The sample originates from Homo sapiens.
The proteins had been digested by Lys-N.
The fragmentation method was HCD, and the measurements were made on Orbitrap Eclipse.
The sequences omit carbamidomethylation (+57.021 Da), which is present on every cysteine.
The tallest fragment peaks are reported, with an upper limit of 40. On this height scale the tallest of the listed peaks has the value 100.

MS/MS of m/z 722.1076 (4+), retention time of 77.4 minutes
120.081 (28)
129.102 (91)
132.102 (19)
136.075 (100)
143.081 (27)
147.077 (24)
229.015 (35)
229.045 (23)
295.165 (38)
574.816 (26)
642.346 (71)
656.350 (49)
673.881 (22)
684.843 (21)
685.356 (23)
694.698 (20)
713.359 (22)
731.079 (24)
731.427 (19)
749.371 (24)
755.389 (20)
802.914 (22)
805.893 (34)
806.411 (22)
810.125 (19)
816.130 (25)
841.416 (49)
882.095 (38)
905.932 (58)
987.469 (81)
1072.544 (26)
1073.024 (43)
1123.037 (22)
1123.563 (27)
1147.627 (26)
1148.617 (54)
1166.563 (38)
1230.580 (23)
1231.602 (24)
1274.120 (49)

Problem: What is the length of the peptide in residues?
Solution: Number of residues: 27.

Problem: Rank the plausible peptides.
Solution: AAVPSGASTGIYEALELRDNDKTRYMG
Est. probability: 0.99

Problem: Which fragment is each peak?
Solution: 136.075 -> Y immonium; 987.469 -> y16^2; 905.932 -> y15^2; 1274.120 -> y23^2; 841.416 -> y14^2; 1166.563 -> y20^2; 882.095 -> y24^3; 805.893 -> y13^2; 143.081 -> b2; 1072.544 -> y18^2; 749.371 -> y12^2; 1230.580 -> y22^2; 1123.037 -> y19^2; 684.843 -> y11^2; 755.389 -> y6

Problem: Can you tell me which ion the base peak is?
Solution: Peak at m/z 136.075, assigned Y immonium: the immonium ion of tyrosine.